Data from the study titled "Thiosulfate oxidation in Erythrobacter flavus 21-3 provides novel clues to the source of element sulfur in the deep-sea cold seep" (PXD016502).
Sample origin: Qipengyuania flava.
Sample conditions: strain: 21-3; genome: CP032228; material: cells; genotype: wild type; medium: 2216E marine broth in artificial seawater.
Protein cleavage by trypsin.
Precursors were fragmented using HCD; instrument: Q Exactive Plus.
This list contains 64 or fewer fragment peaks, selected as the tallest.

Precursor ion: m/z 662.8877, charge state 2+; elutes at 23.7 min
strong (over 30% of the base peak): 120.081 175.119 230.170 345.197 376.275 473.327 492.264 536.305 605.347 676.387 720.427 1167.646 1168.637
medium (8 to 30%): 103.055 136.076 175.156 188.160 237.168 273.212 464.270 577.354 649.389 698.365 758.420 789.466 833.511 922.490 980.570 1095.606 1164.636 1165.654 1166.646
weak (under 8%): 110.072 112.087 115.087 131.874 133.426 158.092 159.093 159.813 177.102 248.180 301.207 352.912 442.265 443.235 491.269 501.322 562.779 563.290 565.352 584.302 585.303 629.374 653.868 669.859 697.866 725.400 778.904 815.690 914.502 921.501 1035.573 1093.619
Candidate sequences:
#1 [TMT6plex]-DFIALC[Carbamidomethyl]K[TMT6plex] - 99%
Modified residues: a TMT 6/10/11-plex tag on the N-terminus, carbamidomethylation on C6 and a TMT 6/10/11-plex tag on K7; Formula: C55[13C]8H103N11[15N]2O15S; Precursor error: -1.4 ppm; Explained intensity: 53%; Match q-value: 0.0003; From protein: Leucine--tRNA ligase (leuS, A0A3T1CFA5); Protein positions: 279-285; Precursor neutral mass: 1323.761 Da
Matched peaks:
| m/z | ion |
|---|---|
| 376.275 | y1 |
| 536.305 | y2 |
| 649.389 | y3 |
| 720.427 | y4 |
| 833.511 | y5 |
| 980.570 | y6 |
| 345.197 | b1 |
| 492.264 | b2 |
| 605.347 | b3 |
| 676.387 | b4 |
| 789.466 | b5 |
| 464.270 | a2 |
| 577.354 | a3 |
| 120.081 | imm(F) |
| 230.170 | cleaved tag |